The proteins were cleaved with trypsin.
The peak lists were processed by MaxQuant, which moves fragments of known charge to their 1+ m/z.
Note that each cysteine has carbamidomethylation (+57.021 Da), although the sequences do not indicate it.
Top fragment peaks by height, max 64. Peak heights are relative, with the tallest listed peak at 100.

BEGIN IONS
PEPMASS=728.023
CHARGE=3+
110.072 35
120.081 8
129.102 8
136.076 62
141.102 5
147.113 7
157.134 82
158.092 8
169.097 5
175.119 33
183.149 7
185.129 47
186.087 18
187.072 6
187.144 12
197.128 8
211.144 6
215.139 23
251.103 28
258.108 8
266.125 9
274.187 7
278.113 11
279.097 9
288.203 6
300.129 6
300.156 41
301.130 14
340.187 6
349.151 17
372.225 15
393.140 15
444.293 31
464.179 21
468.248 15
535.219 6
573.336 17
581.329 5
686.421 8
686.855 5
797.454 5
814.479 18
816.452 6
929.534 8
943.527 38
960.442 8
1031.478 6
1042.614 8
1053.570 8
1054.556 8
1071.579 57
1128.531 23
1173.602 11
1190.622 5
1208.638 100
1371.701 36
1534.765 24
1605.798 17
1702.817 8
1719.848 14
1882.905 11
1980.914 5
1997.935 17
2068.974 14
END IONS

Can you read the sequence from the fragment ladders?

The 3+ precursor ion, m/z 728.023, has neutral mass 2181.047 Da.

y ladder, starting at 19.018 for water plus a proton, read from the C-terminus:
y1 175.119: +156.101 = R
y2 274.187: +99.068 = V
y4 444.293: +170.106 = a gap, perhaps A + V, or G + L/I
y5 573.336: +129.043 = E
y6 686.421: +113.085 = L/I
y7 814.479: +128.058 = Q
y8 943.527: +129.048 = E
y9 1071.579: +128.052 = Q
y10 1208.638: +137.059 = H
y11 1371.701: +163.063 = Y
y12 1534.765: +163.064 = Y
y13 1605.798: +71.033 = A
y14 1719.848: +114.050 = N
y15 1882.905: +163.057 = Y
y16 1997.935: +115.030 = D
y17 2068.974: +71.039 = A
Last y -> MH+ (whole peptide): 113.08 = L/I

From a start of one proton (1.007), the b ions read from the N-terminal end:
b2 185.129: +184.122 = a gap, perhaps A + L/I
b3 300.156: +115.027 = D

The steps fix LADYNAYYHQEQLE[170.106]VR, where a mass stands for residues that they leave open. L stands for leucine or isoleucine, which have the same mass.

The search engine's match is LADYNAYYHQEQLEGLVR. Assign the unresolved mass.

GL accounts for the 170.106 gap (calc. 170.106).
The whole peptide comes to 2181.049 Da, against 2181.047 measured.

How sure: 99%
Annotated peaks: y10 = 1208.638 | a2 = 157.134 | immonium Y = 136.076 | y9 = 1071.579 | b2 = 185.129 | b3 = 300.156 | y8 = 943.527 | y11 = 1371.701 | immonium H = 110.072 | y1 = 175.119 | y4 = 444.293 | int. DY-CO = 251.103 | y12 = 1534.765 | int. ADYN = 464.179 | y7 = 814.479 | int. NA = 186.087 | int. YNA = 349.151 | y13 = 1605.798 | y5 = 573.336 | y16 = 1997.935 | int. DYN = 393.140 | int. YH = 301.130 | y17 = 2068.974 | y14 = 1719.848 | int. YN = 278.113 | y15 = 1882.905 | int. DY = 279.097 | int. HQ = 266.125 | y6 = 686.421 | y9-NH3 = 1054.556 | int. QE = 258.108 | y1-NH3 = 158.092 | y14-NH3 = 1702.817 | y9-H2O = 1053.570 | y2 = 274.187 | int. AD = 187.072 | y16-NH3 = 1980.914 | y10-H2O = 1190.622 | y7-NH3 = 797.454